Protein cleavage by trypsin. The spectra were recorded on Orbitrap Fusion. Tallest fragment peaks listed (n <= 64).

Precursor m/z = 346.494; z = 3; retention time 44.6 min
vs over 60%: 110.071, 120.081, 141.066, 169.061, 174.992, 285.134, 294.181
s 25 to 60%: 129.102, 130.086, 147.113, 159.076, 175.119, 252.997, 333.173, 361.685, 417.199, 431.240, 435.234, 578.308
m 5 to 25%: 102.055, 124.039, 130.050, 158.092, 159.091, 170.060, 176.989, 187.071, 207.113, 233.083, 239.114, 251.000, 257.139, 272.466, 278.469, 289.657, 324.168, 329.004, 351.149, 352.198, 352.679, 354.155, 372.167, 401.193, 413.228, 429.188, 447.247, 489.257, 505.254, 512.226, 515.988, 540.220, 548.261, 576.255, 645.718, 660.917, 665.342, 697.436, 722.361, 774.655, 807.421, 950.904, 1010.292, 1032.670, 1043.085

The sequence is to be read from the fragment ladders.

Since the precursor at m/z 346.494 has charge 3+, its neutral mass is 1036.460 Da.

The y series goes from the C-terminus, and its starting value is water plus a proton (19.018):
y1 147.113: +128.095 = K
y2 294.181: +147.068 = F
y3 431.240: +137.059 = H
y4 578.308: +147.068 = F
y5 665.342: +87.034 = S
y6 722.361: +57.019 = G
Interval from the last y ion to the full peptide (MH+): 315.11 = a mass that would fit E + W

So far the sequence reads [315.11 Da]GSFHFK, with masses in place of the unread parts.

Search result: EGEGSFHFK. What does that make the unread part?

315.11 Da is EGE, whose residues add up to 315.107.
Its calculated mass is 1036.461 Da, and the precursor gives 1036.460.

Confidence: firm
Peak assignments: {"102.06": "a1", "110.07": "immonium H", "120.08": "immonium F", "129.10": "y1-H2O", "130.09": "y1-NH3", "147.11": "y1", "159.08": "a2", "169.06": "b2-H2O", "187.07": "b2", "257.14": "int(FH-CO)", "285.13": "int(FH)", "289.66": "y4^2+", "294.18": "y2", "324.17": "y5-H2O^2+", "333.17": "y5^2+", "352.68": "y6-H2O^2+", "354.16": "int(SFH-H2O)", "361.69": "y6^2+", "372.17": "int(SFH)", "413.23": "y3-H2O", "417.20": "y7-H2O^2+", "429.19": "int(GSFH)", "431.24": "y3", "578.31": "y4", "665.34": "y5", "722.36": "y6"}